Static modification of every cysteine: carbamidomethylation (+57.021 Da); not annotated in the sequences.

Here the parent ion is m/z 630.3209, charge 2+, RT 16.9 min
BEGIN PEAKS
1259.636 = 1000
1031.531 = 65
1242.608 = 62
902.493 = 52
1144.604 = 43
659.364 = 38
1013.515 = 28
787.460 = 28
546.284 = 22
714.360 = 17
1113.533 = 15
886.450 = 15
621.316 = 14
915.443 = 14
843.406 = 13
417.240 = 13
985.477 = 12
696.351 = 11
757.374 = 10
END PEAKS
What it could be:
1. DLEDKLEAAQK (prob. 0.99)
Modified residues: none
Monoisotopic mass: 1258.6405 Da
Source protein: Uncharacterized protein (PDIGIT_LOCUS7175, A0A9W4UFV2)
Protein positions: 1207-1217
Organism: Periconia digitata
Residues whose order the peaks leave open: none
Peak identities:
y4: 417.240
y5: 546.284
precursor-H2O++: 621.316
y6: 659.364
b6-H2O: 696.351
b6: 714.360
y7: 787.460
b7: 843.406
y8: 902.493
b9: 985.477
y9-H2O: 1013.515
y9: 1031.531
b10: 1113.533
y10: 1144.604
precursor: 1259.636

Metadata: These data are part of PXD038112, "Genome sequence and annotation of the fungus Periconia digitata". Derived from Periconia digitata. Enzyme: trypsin. Measurements were performed with timsTOF Pro as the instrument.